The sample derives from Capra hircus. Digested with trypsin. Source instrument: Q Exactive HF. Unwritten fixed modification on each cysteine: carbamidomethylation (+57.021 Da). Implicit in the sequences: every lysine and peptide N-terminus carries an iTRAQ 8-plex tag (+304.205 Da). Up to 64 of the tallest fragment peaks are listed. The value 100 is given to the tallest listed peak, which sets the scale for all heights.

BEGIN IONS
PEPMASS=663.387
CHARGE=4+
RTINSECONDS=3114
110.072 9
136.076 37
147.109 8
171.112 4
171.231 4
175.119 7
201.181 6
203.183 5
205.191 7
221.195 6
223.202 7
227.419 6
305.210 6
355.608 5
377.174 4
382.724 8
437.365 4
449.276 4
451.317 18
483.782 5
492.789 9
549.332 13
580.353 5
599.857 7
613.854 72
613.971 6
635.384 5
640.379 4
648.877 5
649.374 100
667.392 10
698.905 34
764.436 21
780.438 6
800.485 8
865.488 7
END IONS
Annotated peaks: y1 451.317; y2 580.353; y3 667.392; y4 764.436; y4^2+ 382.724; y5 865.488; b4 800.485; b5^2+ 449.276; b6^2+ 492.789; b7^2+ 549.332; b8^2+ 613.854; b9^2+ 649.374; b10^2+ 698.905; b11^2+ 780.438; b6-H2O^2+ 483.782; internal AV 171.112; imm Y 136.076; tag ion 305.210
Candidate: REPLPSLEAVYLITPSEK
Estimated confidence: 0.99
Modified residues: only the fixed ones | Chemical formula: C107[13C]14H200N28[15N]2O35 | Calculated mass: 2649.5203 Da | Cleavages seen: 13 of 17 | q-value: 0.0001 | Residues whose order the peaks leave open: R1-L4